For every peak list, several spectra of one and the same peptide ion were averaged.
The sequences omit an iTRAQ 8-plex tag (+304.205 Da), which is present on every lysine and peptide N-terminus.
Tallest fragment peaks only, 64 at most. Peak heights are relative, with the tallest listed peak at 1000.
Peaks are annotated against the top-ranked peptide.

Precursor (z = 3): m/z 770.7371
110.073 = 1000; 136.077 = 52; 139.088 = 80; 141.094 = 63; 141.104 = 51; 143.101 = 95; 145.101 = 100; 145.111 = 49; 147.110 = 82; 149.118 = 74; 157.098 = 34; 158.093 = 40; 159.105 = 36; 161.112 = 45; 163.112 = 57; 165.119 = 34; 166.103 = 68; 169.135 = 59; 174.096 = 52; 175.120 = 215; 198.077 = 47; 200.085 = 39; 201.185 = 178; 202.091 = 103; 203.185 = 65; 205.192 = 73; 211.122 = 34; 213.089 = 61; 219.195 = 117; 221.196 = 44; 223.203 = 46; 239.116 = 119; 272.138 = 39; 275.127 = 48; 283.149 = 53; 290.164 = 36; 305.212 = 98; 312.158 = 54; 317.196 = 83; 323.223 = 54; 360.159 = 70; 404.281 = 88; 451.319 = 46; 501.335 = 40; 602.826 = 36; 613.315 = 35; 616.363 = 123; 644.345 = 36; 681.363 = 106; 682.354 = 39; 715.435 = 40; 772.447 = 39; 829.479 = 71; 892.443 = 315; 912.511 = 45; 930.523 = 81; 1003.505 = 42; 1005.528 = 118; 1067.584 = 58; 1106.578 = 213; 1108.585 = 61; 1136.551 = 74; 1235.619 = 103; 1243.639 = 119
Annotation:
immonium H 110.073
y1-NH3 158.093
y1 175.120
y3-NH3 2+ 202.091
TH-CO internal 211.122
PD internal 213.089
TH internal 239.116
y2-NH3 272.138
HH internal 275.127
intact tag 305.212
PDF internal 360.159
b2 501.335
b8 2+ 602.826
y10-H2O 2+ 613.315
b3 616.363
b9-H2O 2+ 644.345
b4 715.435
b5 829.479
y7 892.443
b6-H2O 912.511
b6 930.523
y8 1005.528
b7 1067.584
y9 1106.578
y10 1243.639
Shortlist: {"PVDVNTHHTLPDFIMNR": "high"}
Modified residues: only the fixed ones | Chemical formula: C95[13C]7H160N29[15N]O29S | Matched intensity: 56% | Species: Escherichia coli

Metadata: The sample originates from Escherichia coli. Peptides were fragmented with HCD.